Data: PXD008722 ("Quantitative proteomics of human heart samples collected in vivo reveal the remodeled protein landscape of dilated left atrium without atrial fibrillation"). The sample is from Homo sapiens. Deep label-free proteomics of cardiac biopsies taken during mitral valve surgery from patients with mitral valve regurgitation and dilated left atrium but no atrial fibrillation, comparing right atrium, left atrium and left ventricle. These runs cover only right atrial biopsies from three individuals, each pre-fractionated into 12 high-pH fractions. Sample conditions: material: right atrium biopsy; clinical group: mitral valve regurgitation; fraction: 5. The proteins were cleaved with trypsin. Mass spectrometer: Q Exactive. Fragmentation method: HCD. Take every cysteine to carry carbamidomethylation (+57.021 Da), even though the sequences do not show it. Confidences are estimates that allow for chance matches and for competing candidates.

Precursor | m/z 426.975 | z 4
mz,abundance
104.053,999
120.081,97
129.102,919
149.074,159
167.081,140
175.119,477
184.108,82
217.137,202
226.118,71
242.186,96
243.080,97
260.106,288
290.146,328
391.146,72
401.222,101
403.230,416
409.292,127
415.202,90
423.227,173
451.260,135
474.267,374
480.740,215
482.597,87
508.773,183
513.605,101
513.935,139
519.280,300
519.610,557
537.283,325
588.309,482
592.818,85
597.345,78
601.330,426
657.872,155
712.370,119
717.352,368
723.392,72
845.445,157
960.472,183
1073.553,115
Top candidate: MQMLKLDKENAIDR (50%) or MQMLKLDKENALDR (50%)
These differ only by I and L, which have the same mass.
Annotation under the best match: 175.12 -> y1+, 290.15 -> y2+, 403.23 -> y3+, 474.27 -> y4+, 588.31 -> y5+, 717.35 -> y6+, 845.45 -> y7+, 423.23 -> y7++, 960.47 -> y8+, 480.74 -> y8++, 1073.55 -> y9+, 537.28 -> y9++, 601.33 -> y10++, 401.22 -> y10+++, 657.87 -> y11++, 723.39 -> y12++, 482.60 -> y12+++, 260.11 -> b2+, 391.15 -> b3+, 592.82 -> y10-NH3++, 243.08 -> b2-NH3+, 242.19 -> int(LK), 104.05 -> imm(M)